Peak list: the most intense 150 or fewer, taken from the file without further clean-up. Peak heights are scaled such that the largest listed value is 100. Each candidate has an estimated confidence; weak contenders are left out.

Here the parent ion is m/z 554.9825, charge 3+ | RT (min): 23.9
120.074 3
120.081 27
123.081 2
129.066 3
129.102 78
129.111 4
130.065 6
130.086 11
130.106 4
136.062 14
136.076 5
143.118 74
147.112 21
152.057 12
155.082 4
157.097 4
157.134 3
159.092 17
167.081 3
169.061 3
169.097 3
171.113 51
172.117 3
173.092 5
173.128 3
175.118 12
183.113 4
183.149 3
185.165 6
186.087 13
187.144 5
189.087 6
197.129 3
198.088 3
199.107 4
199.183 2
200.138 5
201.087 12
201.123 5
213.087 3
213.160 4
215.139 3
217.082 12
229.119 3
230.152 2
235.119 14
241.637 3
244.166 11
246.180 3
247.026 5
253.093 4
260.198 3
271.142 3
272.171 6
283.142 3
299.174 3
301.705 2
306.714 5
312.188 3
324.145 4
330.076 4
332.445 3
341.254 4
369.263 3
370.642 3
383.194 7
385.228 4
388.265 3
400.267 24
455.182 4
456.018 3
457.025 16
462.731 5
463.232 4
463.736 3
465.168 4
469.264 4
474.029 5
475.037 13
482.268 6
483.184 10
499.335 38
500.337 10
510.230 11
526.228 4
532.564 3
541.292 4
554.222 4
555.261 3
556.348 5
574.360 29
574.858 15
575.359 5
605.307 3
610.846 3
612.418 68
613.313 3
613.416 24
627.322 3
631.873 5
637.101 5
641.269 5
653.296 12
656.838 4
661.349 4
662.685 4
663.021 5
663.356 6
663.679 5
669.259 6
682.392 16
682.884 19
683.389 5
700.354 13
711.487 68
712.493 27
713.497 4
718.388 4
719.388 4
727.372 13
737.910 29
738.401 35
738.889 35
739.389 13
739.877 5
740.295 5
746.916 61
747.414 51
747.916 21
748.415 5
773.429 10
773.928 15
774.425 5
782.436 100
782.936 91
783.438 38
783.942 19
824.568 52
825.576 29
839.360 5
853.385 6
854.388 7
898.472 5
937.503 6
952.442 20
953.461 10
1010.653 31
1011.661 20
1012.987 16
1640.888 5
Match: VAETDHWLVLVRPK - 99%
Mods: none
Chemical formula: C77H123N21O20
Calculated mass: 1661.9253 Da
Mass error: +0.2 ppm
Matched intensity: 70%
Cleavages seen: 13 of 13
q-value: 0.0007
Source protein: Histidine triad (HIT) hydrolase (CCNA_01215, A0A0H3C7E5)
Order not shown by the fragments: none
Ions assigned: y1 = 147.112; y2 = 244.166; y3 = 400.267; y4 = 499.335; y5 = 612.418; y5++ = 306.714; y6 = 711.487; y7 = 824.568; y8 = 1010.653; y9++ = 574.360; y10++ = 631.873; y11++ = 682.392; y12++ = 746.916; y13++ = 782.436; b2 = 171.113; b6 = 653.296; b7 = 839.360; b8 = 952.442; y1-H2O = 129.102; y1-NH3 = 130.086; y12-H2O++ = 737.910; y12-NH3++ = 738.401; y13-H2O++ = 773.429; y13-NH3++ = 773.928; b4-H2O = 383.194; a2 = 143.118; internal AE-CO = 173.092; internal LV-CO = 185.165; internal TD-CO = 189.087; internal AE = 201.087; internal LV = 213.160; internal TD = 217.082; internal DH = 253.093; internal HW = 324.145; internal LVR = 369.263; internal ETDH = 483.184; Imm-W = 159.092; b2 M+1 = 172.117; y4 M+1 = 500.337; y9++ M+1 = 574.858; y9++ M+2 = 575.359; y5 M+1 = 613.416; y6 M+1 = 712.493; y6 M+2 = 713.497; y12++ M+1 = 747.414; y12++ M+2 = 747.916; y12++ M+3 = 748.415; y13-NH3++ M+1 = 774.425; y13++ M+1 = 782.936; y13++ M+2 = 783.438; y13++ M+3 = 783.942; y7 M+1 = 825.576; y8 M+1 = 1011.661

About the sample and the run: Sample source (organism): Caulobacter vibrioides NA1000. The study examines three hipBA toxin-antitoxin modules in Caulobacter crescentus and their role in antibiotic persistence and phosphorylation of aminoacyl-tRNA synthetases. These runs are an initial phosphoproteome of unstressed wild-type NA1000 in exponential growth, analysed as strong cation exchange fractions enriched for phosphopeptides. Experimental condition: strain: NA1000; material: cells; genotype: wild type; time: exponential phase; medium: PYE; extract: SCX fraction, IMAC phosphopeptide enrichment. Proteins were proteolysed with trypsin. Acquisition details: instrument Q Exactive, fragmentation HCD.